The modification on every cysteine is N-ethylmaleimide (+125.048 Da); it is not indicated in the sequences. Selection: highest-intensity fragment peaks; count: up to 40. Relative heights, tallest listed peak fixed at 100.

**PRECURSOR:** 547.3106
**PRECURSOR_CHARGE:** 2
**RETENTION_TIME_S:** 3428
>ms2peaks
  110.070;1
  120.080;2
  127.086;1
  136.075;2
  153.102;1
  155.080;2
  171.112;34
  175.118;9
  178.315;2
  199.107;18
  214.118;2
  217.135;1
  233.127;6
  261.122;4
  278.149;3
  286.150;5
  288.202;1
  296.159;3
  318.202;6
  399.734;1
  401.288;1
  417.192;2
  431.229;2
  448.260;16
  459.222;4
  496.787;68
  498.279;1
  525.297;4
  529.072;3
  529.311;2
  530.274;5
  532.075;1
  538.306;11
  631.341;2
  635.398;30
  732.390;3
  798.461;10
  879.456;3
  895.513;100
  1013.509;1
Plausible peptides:
1) TPPYPHLLR (prob. 99%)
Calculated mass: 1092.6080 Da; Error: -1.2 ppm; Backbone bonds with an ion: 7 of 8; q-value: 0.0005; Termini: one end was not made by the enzyme
Fragment annotation:
  110.07 imm(H)
  136.08 imm(Y)
  171.11 a2
  175.12 y1
  199.11 b2
  233.13 int. PY-CO
  261.12 int. PY
  278.15 b3-H2O
  288.20 y2
  296.16 b3
  318.20 y5++
  399.73 y6++
  401.29 y3
  431.23 a4
  448.26 y7++
  459.22 b4
  496.79 y8++
  538.31 precursor-H2O++
  635.40 y5
  798.46 y6
  895.51 y7

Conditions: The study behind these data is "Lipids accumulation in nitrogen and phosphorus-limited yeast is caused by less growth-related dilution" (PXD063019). Species in the dataset: Yarrowia lipolytica and Rhodotorula toruloides. Experimental condition: strain: IFO0880; material: cells; method: label-free data-dependent acquisition, Orbitrap Fusion Lumos. Peptides were generated by digestion with trypsin. Fragmented by HCD.